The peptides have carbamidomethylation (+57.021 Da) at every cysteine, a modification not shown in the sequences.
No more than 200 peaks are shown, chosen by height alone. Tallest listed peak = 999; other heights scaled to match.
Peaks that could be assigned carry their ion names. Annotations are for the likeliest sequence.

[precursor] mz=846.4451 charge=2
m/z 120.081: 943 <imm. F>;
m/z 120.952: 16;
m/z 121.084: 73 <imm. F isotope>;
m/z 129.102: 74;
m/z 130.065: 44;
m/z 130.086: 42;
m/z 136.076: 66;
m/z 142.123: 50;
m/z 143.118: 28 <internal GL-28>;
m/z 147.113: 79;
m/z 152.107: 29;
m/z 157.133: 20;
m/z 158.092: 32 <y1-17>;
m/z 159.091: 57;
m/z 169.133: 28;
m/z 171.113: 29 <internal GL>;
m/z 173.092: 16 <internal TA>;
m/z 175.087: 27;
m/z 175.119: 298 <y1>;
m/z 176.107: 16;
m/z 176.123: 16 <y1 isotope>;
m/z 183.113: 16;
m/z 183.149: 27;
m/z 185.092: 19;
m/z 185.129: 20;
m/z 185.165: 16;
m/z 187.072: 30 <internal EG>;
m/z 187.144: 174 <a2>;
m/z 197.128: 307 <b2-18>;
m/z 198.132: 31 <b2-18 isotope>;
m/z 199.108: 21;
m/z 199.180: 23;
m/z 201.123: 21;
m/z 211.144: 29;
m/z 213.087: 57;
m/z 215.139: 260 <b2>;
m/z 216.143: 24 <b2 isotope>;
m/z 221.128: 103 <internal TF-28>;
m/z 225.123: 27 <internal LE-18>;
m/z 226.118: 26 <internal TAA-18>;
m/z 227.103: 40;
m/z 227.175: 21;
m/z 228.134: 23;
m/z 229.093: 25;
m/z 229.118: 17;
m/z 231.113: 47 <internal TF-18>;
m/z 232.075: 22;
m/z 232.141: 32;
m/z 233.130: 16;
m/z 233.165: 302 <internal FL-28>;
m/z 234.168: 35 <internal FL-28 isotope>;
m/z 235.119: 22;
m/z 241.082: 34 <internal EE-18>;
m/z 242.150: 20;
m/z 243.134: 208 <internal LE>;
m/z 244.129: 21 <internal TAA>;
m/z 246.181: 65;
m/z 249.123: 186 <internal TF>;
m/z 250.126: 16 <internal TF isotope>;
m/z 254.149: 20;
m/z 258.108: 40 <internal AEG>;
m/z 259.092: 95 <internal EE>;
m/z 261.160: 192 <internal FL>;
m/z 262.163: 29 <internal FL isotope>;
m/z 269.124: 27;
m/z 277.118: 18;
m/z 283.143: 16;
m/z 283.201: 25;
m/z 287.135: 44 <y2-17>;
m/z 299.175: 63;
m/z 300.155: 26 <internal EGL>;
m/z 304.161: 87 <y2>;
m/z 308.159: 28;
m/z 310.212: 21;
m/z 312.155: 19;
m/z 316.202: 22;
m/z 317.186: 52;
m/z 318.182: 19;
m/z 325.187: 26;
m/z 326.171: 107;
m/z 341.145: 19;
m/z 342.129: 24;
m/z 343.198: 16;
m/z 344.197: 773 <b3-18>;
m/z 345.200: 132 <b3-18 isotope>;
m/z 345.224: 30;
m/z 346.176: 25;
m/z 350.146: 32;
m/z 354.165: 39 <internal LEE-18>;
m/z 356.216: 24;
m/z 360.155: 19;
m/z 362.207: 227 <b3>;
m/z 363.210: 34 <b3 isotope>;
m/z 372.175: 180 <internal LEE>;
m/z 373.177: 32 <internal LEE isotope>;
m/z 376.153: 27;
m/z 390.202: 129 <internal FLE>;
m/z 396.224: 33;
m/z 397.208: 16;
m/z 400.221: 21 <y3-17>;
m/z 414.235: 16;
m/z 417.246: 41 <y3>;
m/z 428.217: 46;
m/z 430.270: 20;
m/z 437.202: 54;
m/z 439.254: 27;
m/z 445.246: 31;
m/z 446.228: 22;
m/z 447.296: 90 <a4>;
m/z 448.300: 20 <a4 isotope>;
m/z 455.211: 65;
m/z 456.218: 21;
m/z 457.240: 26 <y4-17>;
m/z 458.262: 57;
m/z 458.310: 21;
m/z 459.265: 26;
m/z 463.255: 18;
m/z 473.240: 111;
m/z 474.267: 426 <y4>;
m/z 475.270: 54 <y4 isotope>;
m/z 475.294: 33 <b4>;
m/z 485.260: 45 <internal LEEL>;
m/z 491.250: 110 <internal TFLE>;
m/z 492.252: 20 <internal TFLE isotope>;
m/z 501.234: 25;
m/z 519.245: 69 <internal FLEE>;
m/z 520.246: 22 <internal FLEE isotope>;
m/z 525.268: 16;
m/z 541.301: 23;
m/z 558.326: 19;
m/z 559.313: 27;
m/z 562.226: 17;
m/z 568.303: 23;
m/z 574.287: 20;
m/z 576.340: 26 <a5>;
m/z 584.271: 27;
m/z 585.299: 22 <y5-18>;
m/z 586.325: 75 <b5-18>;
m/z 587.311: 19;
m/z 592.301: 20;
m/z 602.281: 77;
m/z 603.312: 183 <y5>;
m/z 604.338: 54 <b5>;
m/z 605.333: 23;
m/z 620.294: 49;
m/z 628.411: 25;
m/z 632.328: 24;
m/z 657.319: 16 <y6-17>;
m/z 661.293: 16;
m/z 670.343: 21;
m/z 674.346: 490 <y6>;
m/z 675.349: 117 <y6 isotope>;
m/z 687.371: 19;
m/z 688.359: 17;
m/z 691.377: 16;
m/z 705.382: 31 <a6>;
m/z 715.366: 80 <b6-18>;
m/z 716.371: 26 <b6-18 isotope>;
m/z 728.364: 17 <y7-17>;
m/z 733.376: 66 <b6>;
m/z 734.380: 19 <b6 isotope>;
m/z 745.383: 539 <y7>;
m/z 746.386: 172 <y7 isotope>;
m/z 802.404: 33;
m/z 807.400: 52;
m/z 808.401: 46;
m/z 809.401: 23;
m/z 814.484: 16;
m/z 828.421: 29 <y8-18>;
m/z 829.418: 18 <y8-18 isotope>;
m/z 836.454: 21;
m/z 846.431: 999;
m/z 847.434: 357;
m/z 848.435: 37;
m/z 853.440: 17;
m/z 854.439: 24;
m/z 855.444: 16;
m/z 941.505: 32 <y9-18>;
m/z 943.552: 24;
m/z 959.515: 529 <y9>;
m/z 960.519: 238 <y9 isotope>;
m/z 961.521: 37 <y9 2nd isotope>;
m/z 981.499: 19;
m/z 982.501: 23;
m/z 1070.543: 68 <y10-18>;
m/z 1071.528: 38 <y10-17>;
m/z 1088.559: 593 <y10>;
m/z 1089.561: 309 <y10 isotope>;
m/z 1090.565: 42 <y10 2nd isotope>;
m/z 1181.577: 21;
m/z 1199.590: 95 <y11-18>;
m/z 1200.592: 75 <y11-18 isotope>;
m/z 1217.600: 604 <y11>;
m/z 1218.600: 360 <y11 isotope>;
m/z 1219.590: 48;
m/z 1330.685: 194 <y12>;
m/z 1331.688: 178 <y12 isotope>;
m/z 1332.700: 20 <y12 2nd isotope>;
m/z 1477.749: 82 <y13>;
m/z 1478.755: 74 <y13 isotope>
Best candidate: LTFLEELTAAEGLER
Confidence: almost certain
Calculated mass: 1690.8778 Da; Precursor error: -1.3 ppm; Share of listed intensity explained: 72%; Bonds covered: 12 of 14; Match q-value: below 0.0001; Protein: 2-oxoglutarate dehydrogenase E1 component (sucA, B6EHV4); Taxon: Aliivibrio salmonicida; Observed mass: 1690.876 Da

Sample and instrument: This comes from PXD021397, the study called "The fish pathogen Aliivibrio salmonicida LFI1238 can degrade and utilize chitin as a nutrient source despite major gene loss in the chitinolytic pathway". The biological material was derived from Aliivibrio salmonicida LFI1238. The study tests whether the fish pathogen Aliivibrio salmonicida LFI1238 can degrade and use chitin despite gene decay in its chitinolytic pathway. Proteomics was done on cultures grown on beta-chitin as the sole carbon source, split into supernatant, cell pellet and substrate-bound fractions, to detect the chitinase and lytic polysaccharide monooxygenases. Sample details: strain: LFI1238; medium: minimal medium with 1% beta-chitin as sole carbon source; time: mid-exponential phase. enzyme=trypsin. Instrument = Q Exactive; fragmentation = HCD.